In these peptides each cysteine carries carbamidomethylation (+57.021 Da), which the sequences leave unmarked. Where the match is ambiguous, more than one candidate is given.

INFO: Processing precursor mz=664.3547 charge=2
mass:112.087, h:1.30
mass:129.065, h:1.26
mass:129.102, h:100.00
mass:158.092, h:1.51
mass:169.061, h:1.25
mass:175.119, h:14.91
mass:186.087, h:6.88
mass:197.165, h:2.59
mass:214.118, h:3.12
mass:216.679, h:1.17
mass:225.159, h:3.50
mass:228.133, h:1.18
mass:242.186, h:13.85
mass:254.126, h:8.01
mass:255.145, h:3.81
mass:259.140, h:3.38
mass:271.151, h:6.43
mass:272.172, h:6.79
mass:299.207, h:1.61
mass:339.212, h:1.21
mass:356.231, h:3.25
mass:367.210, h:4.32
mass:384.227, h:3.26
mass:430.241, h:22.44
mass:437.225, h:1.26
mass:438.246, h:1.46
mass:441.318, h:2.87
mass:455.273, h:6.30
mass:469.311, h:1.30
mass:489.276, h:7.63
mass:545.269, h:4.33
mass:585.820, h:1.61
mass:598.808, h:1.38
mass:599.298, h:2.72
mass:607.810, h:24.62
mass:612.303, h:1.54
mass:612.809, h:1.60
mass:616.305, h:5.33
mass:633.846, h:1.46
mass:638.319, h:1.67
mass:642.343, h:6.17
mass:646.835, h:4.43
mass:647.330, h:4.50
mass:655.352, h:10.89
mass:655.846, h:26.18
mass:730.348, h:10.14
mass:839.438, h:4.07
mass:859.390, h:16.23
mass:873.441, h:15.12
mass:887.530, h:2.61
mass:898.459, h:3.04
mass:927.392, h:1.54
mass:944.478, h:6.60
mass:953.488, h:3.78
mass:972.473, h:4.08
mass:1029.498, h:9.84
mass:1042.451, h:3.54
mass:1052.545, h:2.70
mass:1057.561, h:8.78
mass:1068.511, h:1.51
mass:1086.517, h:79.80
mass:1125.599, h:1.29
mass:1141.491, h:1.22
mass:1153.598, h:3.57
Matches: {"LKGGIENADGTPR": "99%"}
Modifications: none | Monoisotopic mass: 1326.6892 Da | Precursor mass error: +4.3 ppm | Bond coverage: 11 of 12 | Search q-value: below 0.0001 | Protein match: Helicase (FRAAL0248, Q0RU19) | Precursor neutral mass: 1326.695 Da
Explained peaks: 112.09 [Imm-R-NH3], 158.09 [y1-NH3], 175.12 [y1], 186.09 [internal NA], 225.16 [b2-NH3], 228.13 [internal GGI], 242.19 [b2], 255.15 [y2-NH3], 272.17 [y2], 299.21 [b3], 356.23 [b4], 430.24 [y4], 441.32 [a5], 469.31 [b5], 545.27 [y5], 598.81 [y12-H2O++], 599.30 [y12-NH3++], 607.81 [y12++], 616.31 [y6], 655.35 [p-H2O++], 730.35 [y7], 859.39 [y8], 898.46 [b9], 972.47 [y9], 1029.50 [y10], 1068.51 [y11-H2O], 1086.52 [y11]

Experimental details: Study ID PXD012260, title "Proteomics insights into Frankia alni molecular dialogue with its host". Sample organism: Frankia alni ACN14a. The sample: strain: ACN14a. The digesting enzyme was trypsin. Mass spectrometer used: Q Exactive.